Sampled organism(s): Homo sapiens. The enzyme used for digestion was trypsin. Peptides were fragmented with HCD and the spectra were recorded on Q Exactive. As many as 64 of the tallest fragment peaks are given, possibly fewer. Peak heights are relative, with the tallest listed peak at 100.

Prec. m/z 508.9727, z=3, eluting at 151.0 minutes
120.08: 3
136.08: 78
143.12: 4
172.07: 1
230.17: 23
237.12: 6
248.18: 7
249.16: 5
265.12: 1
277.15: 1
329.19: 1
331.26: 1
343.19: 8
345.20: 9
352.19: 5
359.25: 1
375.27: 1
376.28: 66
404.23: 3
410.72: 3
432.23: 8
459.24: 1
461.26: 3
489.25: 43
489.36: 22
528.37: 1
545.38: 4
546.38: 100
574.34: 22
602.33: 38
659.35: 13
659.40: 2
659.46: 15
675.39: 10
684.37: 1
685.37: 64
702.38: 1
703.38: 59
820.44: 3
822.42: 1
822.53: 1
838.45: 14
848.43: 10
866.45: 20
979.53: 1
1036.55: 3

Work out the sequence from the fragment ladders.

The precursor is at m/z 508.9727, its charge is 3+, and its neutral mass is 1523.896 Da.

Here is the y series, read from the C-terminus and starting from water plus a proton (19.018):
y1 376.28: +357.26 = K(+229.16)
y2 489.36: +113.08 = L/I
y3 546.38: +57.02 = G
y4 659.46: +113.08 = L/I
y5 822.53: +163.07 = Y
Last y -> MH+ (whole peptide): 702.37 = residues not identified by this step

b ions in order from the N-terminus, measured from a proton (1.007):
b1 345.20: +344.19 = D with the terminal +229.16
b2 432.23: +87.03 = S
b3 489.25: +57.02 = G
b4 602.33: +113.08 = L/I
b5 703.38: +101.05 = T
b6 866.45: +163.07 = Y
b7 979.53: +113.08 = L/I
b8 1036.55: +57.02 = G
Difference between MH+ less water and the last b ion: 470.34 = perhaps K(+229.16) + L/I (order unknown)

Peptide: [TMT6plex]-DSGITYLGIK[TMT6plex] | calculated mass: 1523.896 Da. The steps do not tell L from I, so the letters chosen there are not shown by the ladders.

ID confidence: near certain
Peak assignments: 136.08 Y immonium, 230.17 intact tag, 237.12 TY-CO internal, 249.16 YL-CO internal, 265.12 TY internal, 277.15 YL internal, 345.20 b1, 359.25 y1-NH3, 376.28 y1, 404.23 a2, 432.23 b2, 461.26 a3, 489.25 b3, 489.36 y2, 528.37 y3-H2O, 546.38 y3, 574.34 a4, 602.33 b4, 659.46 y4, 675.39 a5, 685.37 b5-H2O, 703.38 b5, 822.53 y5, 838.45 a6, 848.43 b6-H2O, 866.45 b6, 979.53 b7, 1036.55 b8